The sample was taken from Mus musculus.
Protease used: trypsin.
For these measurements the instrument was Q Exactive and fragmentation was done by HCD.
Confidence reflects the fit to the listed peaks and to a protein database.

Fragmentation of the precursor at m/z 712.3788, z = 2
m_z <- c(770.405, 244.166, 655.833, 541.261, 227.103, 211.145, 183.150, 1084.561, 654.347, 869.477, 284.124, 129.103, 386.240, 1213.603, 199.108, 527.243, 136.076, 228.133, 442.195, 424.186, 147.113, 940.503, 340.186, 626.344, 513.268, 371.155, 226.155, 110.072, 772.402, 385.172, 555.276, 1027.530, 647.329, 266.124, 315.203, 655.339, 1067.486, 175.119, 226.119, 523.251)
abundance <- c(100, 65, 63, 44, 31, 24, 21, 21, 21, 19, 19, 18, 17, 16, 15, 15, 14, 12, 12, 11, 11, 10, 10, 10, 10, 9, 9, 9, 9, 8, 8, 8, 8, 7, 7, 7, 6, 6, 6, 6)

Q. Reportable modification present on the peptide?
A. No modifications to list.

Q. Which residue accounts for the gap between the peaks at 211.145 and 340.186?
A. A gap of 129.041 fits glutamate (E), residue mass 129.043.

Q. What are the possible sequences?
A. IPEGSAVPATDAAPK [very high]

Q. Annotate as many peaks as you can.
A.
ion	m/z
y1 +K	147.113
y2 +P	244.166
y3 +A	315.203
y4 +A	386.240
y8	770.405
y9 +V	869.477
y10 +A	940.503
y12 +GS	1084.561
y13 +E	1213.603
y14 2+ +P	655.833
b2 +IP	211.145
b3 +E	340.186
b6 +GSA	555.276
b7 +V	654.347
y1-H2O	129.103
y2-H2O	226.155
y7-H2O	655.339
a2	183.150
int. PE-CO	199.108
int. PE	227.103
int. PEG	284.124
int. PEGS	371.155
int. PATD	385.172
int. PEGSA	442.195
int. PATDAA	527.243
int. PEGSAV	541.261